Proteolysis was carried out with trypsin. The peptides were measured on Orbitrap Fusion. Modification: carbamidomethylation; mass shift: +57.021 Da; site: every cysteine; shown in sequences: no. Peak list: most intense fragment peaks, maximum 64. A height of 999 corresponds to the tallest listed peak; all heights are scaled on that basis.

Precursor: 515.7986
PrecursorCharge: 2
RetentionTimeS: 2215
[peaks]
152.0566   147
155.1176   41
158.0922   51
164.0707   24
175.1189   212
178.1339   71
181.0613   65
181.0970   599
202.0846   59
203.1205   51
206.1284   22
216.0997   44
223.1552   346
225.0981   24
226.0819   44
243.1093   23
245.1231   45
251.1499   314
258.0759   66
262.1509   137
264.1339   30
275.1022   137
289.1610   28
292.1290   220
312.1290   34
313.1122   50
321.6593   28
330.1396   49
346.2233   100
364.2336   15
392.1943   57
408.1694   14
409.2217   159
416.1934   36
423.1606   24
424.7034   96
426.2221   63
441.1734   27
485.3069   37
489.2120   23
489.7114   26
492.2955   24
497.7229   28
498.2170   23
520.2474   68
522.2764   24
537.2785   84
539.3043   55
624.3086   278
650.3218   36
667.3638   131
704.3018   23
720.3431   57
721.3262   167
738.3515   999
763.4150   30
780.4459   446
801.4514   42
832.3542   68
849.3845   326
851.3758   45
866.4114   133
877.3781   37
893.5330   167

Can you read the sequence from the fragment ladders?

With m/z 515.7986 and charge 2+, the precursor has a neutral mass of 1029.583 Da.

y ladder from the C-terminus, baseline water + proton = 19.018:
y1 175.1189: +156.1011 = R
y2 289.1610: +114.0421 = N
y3 426.2221: +137.0611 = H
y4 539.3043: +113.0822 = L/I
y5 667.3638: +128.0595 = Q
y6 780.4459: +113.0821 = L/I
y7 893.5330: +113.0871 = L/I
Gap from the last y ion to MH+: 137.06 = H

Reading the b ions from the N-terminus, with a proton (1.007) as the start:
b2 251.1499: +250.1426 = a gap that may be H + L/I (this step gives no order)
b3 364.2336: +113.0837 = L/I
b4 492.2955: +128.0619 = Q

Peptide: HLLQIHNR | calculated mass: 1029.583 Da. Note that the steps do not separate L from I.

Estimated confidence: almost certain, 99%
Identified fragments: 158.0922: y1-17, 175.1189: y1, 223.1552: a2, 251.1499: b2, 289.1610: y2, 346.2233: b3-18, 364.2336: b3, 426.2221: y3, 492.2955: b4, 522.2764: y4-17, 539.3043: y4, 667.3638: y5, 763.4150: y6-17, 780.4459: y6, 893.5330: y7
Looks chimeric with: YQNSQFSR [z=2] - 262.1509: y2, 292.1290: b2, 409.2217: y3, 537.2785: y4, 624.3086: y5, 738.3515: y6, 866.4114: y7